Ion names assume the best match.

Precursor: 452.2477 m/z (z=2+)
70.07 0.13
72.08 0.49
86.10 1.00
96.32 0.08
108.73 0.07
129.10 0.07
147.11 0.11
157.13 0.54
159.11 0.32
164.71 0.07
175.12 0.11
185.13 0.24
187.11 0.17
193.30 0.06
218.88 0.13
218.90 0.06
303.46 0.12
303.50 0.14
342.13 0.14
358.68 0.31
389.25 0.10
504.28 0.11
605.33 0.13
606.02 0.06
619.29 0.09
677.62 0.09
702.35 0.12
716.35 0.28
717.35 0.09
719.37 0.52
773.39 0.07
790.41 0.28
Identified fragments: 175.12 is y1+ +R, 389.25 is y3+ +TI, 504.28 is y4+ +D, 605.33 is y5+ +T, 719.37 is y6+ +N, 790.41 is y7+ +A, 185.13 is b2+ +LA, 702.35 is y6-NH3+, 773.39 is y7-NH3+, 157.13 is a2+, 86.10 is imm(L/I)
Best candidate: LANTDTIR
Match probability: 99%
Elemental formula: C37H66N12O14
Calculated mass: 902.4821 Da
Matched intensity: 51%
Species: Drosophila melanogaster

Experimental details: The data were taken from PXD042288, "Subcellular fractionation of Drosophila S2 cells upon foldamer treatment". Species sampled: Drosophila melanogaster. Recorded for this sample: material: cultured cells; medium: Schneider's Drosophila medium; time: 48 h. Digestion protease: trypsin. Measured on Q Exactive HF (HCD).